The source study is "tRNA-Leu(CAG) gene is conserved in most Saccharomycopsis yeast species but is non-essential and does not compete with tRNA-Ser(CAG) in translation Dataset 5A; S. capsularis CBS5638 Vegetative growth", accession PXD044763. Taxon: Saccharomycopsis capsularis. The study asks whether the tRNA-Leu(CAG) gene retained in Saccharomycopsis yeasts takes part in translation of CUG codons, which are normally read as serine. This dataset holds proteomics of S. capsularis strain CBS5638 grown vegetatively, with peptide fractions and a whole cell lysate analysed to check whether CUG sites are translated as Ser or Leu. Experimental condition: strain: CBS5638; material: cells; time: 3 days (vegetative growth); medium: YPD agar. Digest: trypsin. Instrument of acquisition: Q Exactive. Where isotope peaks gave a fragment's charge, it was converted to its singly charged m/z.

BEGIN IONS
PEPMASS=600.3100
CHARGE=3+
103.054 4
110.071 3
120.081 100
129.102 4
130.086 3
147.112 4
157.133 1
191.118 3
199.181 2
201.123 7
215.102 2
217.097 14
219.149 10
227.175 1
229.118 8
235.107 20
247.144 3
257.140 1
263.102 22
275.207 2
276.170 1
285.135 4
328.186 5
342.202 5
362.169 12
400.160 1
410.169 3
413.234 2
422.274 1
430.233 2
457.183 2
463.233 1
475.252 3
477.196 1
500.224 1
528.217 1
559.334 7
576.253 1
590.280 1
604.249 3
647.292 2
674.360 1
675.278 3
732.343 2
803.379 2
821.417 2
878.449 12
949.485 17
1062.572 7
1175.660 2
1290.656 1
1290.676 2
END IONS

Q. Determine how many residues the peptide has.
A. A total of 15 residues.

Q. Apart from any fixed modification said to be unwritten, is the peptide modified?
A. No.

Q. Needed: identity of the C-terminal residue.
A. Lysine, K.

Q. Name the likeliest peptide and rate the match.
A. FDFVDLLAGFDHFKK
Estimated probability: 99%

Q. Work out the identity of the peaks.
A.
* 120.081 = Imm-F
* 263.102 = b2
* 235.107 = a2
* 949.485 = y8
* 878.449 = y7
* 362.169 = int. DFV
* 219.149 = int. FV-CO
* 229.118 = int. DL
* 1062.572 = y9
* 559.334 = y4
* 201.123 = int. DL-CO
* 342.202 = int. DLL
* 328.186 = int. VDL
* 285.135 = int. HF
* 129.102 = y1-H2O
* 147.112 = y1
* 410.169 = b3
* 130.086 = y1-NH3
* 247.144 = int. FV
* 110.071 = Imm-H
* 475.252 = y8++
* 199.181 = int. LL-CO
* 1290.676 = y11
* 215.102 = int. VD
* 275.207 = y2
* 457.183 = int. GFDH
* 1175.660 = y10
* 422.274 = y3
* 477.196 = int. DFVD
* 400.160 = int. FDH
* 674.360 = y5
* 257.140 = int. HF-CO
* 227.175 = int. LL
* 276.170 = int. FK

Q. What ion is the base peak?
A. The peak at m/z 120.081 comes from Imm-F, that is, the immonium ion of phenylalanine.

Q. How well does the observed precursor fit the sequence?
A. The m/z should be 600.3103 in theory, so the error is -0.5 ppm.

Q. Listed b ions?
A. b2 and b3.